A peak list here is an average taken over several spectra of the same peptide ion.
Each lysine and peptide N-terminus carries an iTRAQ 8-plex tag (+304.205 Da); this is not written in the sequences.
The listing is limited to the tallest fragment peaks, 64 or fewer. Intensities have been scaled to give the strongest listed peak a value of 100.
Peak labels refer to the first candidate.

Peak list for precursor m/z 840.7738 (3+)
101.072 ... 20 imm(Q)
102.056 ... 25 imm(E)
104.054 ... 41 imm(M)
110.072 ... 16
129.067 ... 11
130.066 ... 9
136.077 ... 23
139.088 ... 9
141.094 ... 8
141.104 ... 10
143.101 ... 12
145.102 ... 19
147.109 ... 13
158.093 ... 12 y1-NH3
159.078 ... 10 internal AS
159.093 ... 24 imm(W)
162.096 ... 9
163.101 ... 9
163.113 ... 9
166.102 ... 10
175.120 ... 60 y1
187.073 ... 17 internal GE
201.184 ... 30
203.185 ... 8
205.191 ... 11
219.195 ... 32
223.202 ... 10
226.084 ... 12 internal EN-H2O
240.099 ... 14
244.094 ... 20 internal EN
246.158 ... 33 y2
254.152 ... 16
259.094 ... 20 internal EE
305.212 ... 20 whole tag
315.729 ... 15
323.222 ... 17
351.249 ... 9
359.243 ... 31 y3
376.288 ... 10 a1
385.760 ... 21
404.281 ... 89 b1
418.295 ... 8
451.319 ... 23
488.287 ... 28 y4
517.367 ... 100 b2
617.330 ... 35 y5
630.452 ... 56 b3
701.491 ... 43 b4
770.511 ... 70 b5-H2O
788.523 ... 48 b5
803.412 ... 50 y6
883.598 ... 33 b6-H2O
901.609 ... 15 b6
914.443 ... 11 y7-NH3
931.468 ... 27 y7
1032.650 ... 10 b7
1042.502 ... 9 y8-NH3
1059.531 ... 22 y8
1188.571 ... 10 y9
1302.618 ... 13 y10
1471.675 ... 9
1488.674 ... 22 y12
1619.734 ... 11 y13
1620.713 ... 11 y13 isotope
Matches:
* VLIASIMGENEQQWEELAR: near certain, 99%
Molecular formula: C103[13C]7H178N29[15N]O35S
Theoretical neutral mass: 2519.2997 Da
Protein match: NAD-dependent dihydropyrimidine dehydrogenase subunit PreA (preA, P25889)
Species: Escherichia coli

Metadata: The sample material stems from Escherichia coli. Precursors were fragmented using HCD.